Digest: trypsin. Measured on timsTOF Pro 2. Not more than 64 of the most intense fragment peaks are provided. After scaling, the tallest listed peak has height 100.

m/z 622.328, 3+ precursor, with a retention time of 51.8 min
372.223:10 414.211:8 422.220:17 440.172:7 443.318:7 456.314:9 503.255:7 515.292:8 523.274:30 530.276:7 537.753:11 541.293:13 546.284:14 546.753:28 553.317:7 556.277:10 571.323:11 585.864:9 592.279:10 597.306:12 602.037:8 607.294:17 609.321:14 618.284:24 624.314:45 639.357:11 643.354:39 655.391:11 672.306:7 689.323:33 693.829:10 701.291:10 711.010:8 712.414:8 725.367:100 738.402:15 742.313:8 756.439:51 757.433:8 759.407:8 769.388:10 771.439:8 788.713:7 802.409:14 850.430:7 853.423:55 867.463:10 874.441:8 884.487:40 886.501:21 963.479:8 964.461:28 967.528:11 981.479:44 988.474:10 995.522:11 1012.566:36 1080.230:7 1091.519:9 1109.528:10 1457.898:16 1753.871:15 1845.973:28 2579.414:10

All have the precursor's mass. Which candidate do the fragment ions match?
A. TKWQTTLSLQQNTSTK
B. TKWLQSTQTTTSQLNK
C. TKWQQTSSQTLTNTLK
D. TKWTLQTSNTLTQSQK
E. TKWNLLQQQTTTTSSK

Answer: E

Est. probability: 0.99
Peak assignments: 725.367: y7; 853.423: y8; 756.439: b6; 624.314: y6; 981.479: y9; 884.487: b7; 643.354: b5; 1012.566: b8; 523.274: y5; 964.461: y9-17; 546.753: y10-17^2; 422.220: y4; 607.294: y6-17; 995.522: b8-17; 1109.528: y10; 867.463: b7-17; 1091.519: y10-18; 414.211: internal WNL; 963.479: y9-18; 530.276: b4